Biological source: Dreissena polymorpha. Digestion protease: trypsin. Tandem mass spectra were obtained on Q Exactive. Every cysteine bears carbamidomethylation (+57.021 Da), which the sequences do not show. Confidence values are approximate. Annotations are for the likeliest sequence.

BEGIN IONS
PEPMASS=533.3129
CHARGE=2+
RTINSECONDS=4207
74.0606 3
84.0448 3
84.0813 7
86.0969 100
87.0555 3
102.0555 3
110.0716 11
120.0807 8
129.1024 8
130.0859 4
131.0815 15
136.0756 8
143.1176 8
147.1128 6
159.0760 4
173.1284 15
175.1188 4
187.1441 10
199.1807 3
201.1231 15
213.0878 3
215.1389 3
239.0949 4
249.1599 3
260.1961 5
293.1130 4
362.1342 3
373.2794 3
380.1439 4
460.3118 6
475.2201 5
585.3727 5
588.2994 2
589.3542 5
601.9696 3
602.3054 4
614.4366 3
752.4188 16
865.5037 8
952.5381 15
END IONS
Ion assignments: 147.1128 y1 +K, 260.1961 y2 +L, 373.2794 y3 +L, 460.3118 y4 +S, 589.3542 y5 +E, 752.4188 y6 +Y, 865.5037 y7 +I, 952.5381 y8 +S, 201.1231 b2 +IS, 129.1024 y1-H2O, 130.0859 y1-NH3, 588.2994 b5-H2O, 173.1284 a2, 293.1130 internal YE, 362.1342 internal YES-H2O, 380.1439 internal YES, 84.0448 imm(E-H2O), 84.0813 imm(K-NH3), 86.0969 imm(L/I), 102.0555 imm(E), 136.0756 imm(Y)
Ranking:
* ISIYESLLK 99%
Mods: none; Molecular formula: C50H84N10O15; Monoisotopic mass: 1064.6118 Da; Bond coverage: 8 of 8; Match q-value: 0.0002; Protein: Signal recognition particle subunit SRP68 (DPMN_025743, A0A9D4RC41); Organism: Dreissena polymorpha